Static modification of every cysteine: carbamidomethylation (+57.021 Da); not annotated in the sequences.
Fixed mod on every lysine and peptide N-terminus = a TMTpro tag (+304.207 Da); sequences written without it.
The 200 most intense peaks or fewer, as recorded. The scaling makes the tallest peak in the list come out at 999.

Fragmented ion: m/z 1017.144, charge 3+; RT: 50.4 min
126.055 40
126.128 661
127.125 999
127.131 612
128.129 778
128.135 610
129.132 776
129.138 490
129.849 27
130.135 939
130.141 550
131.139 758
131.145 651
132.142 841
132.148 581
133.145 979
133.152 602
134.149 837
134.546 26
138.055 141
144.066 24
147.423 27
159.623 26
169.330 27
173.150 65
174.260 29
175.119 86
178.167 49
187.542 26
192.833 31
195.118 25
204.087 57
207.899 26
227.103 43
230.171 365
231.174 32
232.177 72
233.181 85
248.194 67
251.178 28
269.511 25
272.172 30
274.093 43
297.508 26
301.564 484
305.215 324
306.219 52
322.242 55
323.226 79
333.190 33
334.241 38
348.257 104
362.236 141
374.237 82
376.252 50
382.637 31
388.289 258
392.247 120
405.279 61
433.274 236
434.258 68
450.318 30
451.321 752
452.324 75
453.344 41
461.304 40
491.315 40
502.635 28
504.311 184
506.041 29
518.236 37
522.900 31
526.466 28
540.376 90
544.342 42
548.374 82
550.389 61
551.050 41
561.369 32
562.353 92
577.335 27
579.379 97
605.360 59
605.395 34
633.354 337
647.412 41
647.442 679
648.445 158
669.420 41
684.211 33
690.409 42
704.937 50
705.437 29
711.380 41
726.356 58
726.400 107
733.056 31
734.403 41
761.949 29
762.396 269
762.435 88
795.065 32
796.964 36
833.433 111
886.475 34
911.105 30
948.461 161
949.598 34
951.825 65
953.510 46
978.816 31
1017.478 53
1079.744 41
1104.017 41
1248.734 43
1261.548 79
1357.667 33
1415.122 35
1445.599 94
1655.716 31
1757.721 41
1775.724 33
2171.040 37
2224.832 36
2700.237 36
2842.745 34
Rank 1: GAAEEADS(ph)EDS(ph)DAEEKPVK, 0.99
Mods: phosphorylation on S8 and phosphorylation on S11 | Chemical formula: C103[13C]21H202N24[15N]6O53P2 | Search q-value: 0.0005 | Protein match: Tuftelin-interacting protein 11 (Tfip11, Q9ERA6) | Position in protein: 89-107 | Species: Mus musculus
Fragment ions:
- tag reporter, 126.128
- tag reporter, 127.125
- tag reporter, 127.131
- tag reporter, 128.129
- tag reporter, 128.135
- tag reporter, 129.132
- tag reporter, 129.138
- tag reporter, 130.135
- tag reporter, 130.141
- tag reporter, 131.139
- tag reporter, 131.145
- tag reporter, 132.142
- tag reporter, 132.148
- tag reporter, 133.145
- tag reporter, 133.152
- tag reporter, 134.149
- intact tag, 305.215
- intact tag M+1, 306.219
- a1, 334.241
- b1, 362.236
- a2, 405.279
- b2, 433.274
- y1, 451.321
- y1 M+1, 452.324
- b3, 504.311
- y4++, 540.376
- y2, 550.389
- a4, 605.360
- b4, 633.354
- y3, 647.442
- y3 M+1, 648.445
- y6++, 669.420
- y7++, 704.937
- y7++ M+1, 705.437
- a5, 734.403
- b5, 762.396
- internal AEEK, 762.435
- y9-H3PO4++, 796.964
- b6, 833.433
- b7, 948.461
- y4, 1079.744
- b10-H3PO4, 1261.548

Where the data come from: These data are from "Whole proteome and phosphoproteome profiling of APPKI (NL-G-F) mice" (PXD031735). The material is from Mus musculus. Conditions of this sample: material: brain. The sample was digested using trypsin. Note that the data were acquired on Q Exactive HF with HCD fragmentation.